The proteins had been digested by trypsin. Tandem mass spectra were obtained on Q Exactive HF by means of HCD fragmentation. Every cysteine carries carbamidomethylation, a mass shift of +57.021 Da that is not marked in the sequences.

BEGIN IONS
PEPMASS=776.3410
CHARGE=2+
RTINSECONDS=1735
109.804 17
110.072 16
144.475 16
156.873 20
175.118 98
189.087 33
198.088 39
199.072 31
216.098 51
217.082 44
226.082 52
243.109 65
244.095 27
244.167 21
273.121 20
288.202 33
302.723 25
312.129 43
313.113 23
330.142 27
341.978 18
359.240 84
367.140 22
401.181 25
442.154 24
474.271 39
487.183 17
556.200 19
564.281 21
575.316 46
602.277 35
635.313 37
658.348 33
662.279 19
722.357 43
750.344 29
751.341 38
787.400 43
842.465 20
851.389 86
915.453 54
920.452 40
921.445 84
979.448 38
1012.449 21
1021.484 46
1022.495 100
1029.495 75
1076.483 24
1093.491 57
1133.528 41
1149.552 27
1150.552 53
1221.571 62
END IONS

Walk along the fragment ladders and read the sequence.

Precursor (2+) at m/z 776.3410: neutral mass 1550.667 Da.

The y-ion series, read from the C-terminus, with a start of 19.018 (water plus a proton):
y1 175.118: +156.100 = R
y2 288.202: +113.084 = L/I
y3 359.240: +71.038 = A
y4 474.271: +115.031 = D
y5 575.316: +101.045 = T
y6 722.357: +147.041 = M(+15.99)
y7 851.389: +129.032 = E
y8 979.448: +128.059 = Q
y9 1093.491: +114.043 = N
What is left from the last y ion to MH+: 458.18 = an unassigned stretch

The steps fix <gap 458.18>NQEM(ox)TDALR, where a mass stands for residues that they leave open. Each L may be isoleucine.

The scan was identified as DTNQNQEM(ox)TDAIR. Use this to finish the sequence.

Gap 458.18 -> DTNQ (458.176)
Calculated mass 1550.663 Da; observed 1550.667 Da.

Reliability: 99%
Annotated peaks:
- y1, 175.118
- a2, 189.087
- b2-18, 199.072
- b2, 217.082
- y2, 288.202
- b3-18, 313.113
- y3, 359.240
- b4-17, 442.154
- y4, 474.271
- b5-17, 556.200
- y5, 575.316
- y10-18(2+), 602.277
- y6-64, 658.348
- y6, 722.357
- y7-64, 787.400
- y7, 851.389
- y8-64, 915.453
- y8, 979.448
- y9-64, 1029.495
- y9-17, 1076.483
- y9, 1093.491
- y10, 1221.571
Likely also present: GGSQAQTGIDASASSGR/2 at m/z 775.37, with b4 330.142, b5 401.181, y7 635.313, y12 1149.552